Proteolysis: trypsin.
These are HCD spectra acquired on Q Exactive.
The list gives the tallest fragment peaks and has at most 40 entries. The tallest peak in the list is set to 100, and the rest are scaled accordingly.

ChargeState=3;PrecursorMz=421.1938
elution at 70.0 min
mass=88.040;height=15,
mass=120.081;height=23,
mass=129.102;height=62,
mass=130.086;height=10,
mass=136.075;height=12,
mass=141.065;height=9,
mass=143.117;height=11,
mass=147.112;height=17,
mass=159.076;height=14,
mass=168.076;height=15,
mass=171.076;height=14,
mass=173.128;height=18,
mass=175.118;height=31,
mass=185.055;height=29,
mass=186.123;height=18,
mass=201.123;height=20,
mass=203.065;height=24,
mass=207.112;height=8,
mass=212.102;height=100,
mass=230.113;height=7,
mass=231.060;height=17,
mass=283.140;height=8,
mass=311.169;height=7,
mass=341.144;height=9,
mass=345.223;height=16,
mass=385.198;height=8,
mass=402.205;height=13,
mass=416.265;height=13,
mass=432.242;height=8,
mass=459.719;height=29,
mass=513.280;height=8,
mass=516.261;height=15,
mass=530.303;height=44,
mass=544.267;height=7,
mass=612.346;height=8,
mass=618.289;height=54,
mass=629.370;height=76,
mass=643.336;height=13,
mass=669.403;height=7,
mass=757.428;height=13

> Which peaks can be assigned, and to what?
a(1) 88.040, y(1)-H2O 129.102, y(1)-NH3 130.086, y(1) 147.112, a(2) 203.065, b(2) 231.060, int PDQ 341.144, y(7)++ 402.205, y(8)++ 459.719, y(9)++ 516.261, y(5) 618.289

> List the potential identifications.
DDLDGKPDQMK
Estimated confidence: confident
Next best: none close